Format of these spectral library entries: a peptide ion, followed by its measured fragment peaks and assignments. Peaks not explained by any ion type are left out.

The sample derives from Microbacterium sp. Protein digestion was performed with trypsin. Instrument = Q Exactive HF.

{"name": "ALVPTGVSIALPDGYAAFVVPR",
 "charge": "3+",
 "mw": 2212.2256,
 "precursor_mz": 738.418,
 "peakList": {"157.134": [59, "a2"], "175.119": [28, "y1"], "185.091": [10, "internal PD-CO"], "185.128": [100, "b2"], "213.087": [35, "internal PD"], "255.146": [14, "y2-NH3"], "270.109": [37, "internal PDG"], "272.169": [34, "y2"], "284.197": [22, "b3"], "355.198": [32, "internal VPTG"], "371.239": [22, "y3"], "470.307": [35, "y4"], "504.205": [7, "internal PDGYA"], "617.378": [50, "y5"], "688.412": [44, "y6"], "759.452": [45, "y7"], "979.540": [35, "y9"], "1094.558": [25, "y10"], "1191.614": [75, "y11"]}}
Conf.: 98%